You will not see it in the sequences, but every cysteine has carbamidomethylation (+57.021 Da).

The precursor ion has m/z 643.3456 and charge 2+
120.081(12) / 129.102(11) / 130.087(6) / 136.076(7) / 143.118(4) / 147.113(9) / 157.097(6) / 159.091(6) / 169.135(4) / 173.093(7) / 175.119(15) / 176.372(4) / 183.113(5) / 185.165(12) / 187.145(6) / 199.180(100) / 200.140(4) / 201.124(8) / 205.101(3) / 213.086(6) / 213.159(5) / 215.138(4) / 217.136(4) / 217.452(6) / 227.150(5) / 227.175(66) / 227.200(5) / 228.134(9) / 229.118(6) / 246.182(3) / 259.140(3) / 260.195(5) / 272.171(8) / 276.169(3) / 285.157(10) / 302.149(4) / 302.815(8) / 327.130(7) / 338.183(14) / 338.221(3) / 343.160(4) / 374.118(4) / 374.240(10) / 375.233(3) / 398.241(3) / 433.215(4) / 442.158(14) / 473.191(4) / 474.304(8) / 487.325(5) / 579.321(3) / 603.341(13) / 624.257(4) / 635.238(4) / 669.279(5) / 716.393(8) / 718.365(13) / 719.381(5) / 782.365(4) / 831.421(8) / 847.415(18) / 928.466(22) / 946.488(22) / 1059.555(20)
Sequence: IIMPDNDLNLK
P(correct): 0.99
Formula: C56H96N14O18S
Theoretical neutral mass: 1284.6748 Da
Bonds covered: 8 of 10
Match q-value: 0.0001
Taxon: Proteus mirabilis
What each peak is:
- 199.180: a(2)+
- 227.175: b(2)+
- 928.466: y(8)+
- 442.158: int. PDND
- 129.102: y(1)-H2O+
- 374.240: y(3)+
- 147.113: y(1)+
- 716.393: y(6)+
- 831.421: y(7)+
- 327.130: int. PDN
- 130.087: y(1)-NH3+
- 260.195: y(2)+
- 669.279: int. PDNDLN
- 487.325: y(4)+
- 343.160: int. NDL

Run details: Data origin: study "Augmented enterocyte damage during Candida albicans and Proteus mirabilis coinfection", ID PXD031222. Species in the dataset: Candida albicans and Proteus mirabilis HI4320. Sample conditions: strain: HI4320; medium: KBM cell culture medium; treatment: none (unconditioned medium); time: 5 h. Enzymatic digestion was performed using trypsin. Run on Q Exactive HF.